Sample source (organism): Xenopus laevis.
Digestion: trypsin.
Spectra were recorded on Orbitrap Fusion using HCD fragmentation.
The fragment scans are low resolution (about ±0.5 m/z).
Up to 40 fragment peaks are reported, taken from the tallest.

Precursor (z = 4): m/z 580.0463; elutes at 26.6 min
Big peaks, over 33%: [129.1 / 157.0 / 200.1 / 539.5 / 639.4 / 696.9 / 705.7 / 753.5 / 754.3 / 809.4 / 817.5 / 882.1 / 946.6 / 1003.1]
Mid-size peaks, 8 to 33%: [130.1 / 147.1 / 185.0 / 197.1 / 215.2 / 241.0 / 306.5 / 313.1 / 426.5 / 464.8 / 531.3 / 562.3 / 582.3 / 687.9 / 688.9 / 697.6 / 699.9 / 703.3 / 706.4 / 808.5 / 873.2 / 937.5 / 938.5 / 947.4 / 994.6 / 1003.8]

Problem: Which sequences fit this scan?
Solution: {"IAQLEEQLDSETKERQNASK": 0.99}

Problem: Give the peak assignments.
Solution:
| m/z | ion |
|---|---|
| 129.1 | y1-H2O+ |
| 147.1 | y1+ |
| 157.0 | a2+ |
| 185.0 | b2+ |
| 313.1 | b3+ |
| 426.5 | y11+++ or b4+ |
| 464.8 | y12+++ |
| 531.3 | y9++ |
| 639.4 | y11++ |
| 687.9 | y12-H2O++ |
| 696.9 | y12++ |
| 703.3 | y6+ |
| 753.5 | y13++ |
| 817.5 | y14++ |
| 882.1 | y15++ |
| 937.5 | y16-H2O++ |
| 946.6 | y16++ |
| 1003.1 | y17++ |